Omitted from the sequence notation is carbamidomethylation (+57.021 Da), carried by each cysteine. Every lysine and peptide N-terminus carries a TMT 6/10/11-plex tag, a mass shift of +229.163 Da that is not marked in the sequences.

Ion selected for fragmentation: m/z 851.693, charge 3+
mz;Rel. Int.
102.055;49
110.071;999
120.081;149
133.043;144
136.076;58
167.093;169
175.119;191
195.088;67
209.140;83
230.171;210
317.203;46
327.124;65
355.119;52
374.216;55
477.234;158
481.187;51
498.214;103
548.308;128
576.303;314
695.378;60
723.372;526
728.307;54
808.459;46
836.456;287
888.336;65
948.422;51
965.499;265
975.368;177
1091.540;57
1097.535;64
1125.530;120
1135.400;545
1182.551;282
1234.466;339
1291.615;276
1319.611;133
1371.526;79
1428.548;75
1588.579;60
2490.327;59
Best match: SCVFLECGHVCSCTECYR
Assignment confidence: 0.99
Molecular formula: C101[13C]4H162N29[15N]O34S5 | Theoretical neutral mass: 2552.0578 Da | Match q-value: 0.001 | From protein: Mitochondrial ubiquitin ligase activator of NFKB 1 (MUL1, Q969V5) | Location: 311-328 | Protein's organism: Homo sapiens | Measured neutral mass: 2552.057 Da
Marked peaks: 175.12 y1 | 498.21 y3 | 728.31 y5 | 888.34 y6 | 975.37 y7 | 1135.40 y8 | 1234.47 y9 | 1371.53 y10 | 1428.55 y11 | 1588.58 y12 | 317.20 b1 | 477.23 b2 | 576.30 b3 | 723.37 b4 | 836.46 b5 | 965.50 b6 | 1125.53 b7 | 1182.55 b8 | 1319.61 b9 | 481.19 y3-NH3 | 548.31 a3 | 695.38 a4 | 808.46 a5 | 1097.54 a7 | 1291.62 a9 | 167.09 GH-CO internal | 195.09 GH internal | 355.12 CGH internal | 102.06 Imm-E | 110.07 Imm-H | 120.08 Imm-F | 133.04 Imm-C(cam) | 136.08 Imm-Y | 230.17 intact tag

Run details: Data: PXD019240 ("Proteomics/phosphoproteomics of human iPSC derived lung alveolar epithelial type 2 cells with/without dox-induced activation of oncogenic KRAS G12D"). Taxonomy: Homo sapiens. Sample conditions: strain: iPSC line with NKX2-1 GFP and SFTPC tdTomato reporters; material: iPSC-derived alveolar epithelial type 2 cells; genotype: doxycycline-inducible KRAS G12D in AAVS1; extract: whole proteome; tmt mix: doxycycline vs vehicle. Digestion of the proteins employed trypsin. Mass spectrometer used: Q Exactive HF-X. These are deconvoluted peaks, so an ion of higher charge, the precursor included, can appear at its 1+ m/z.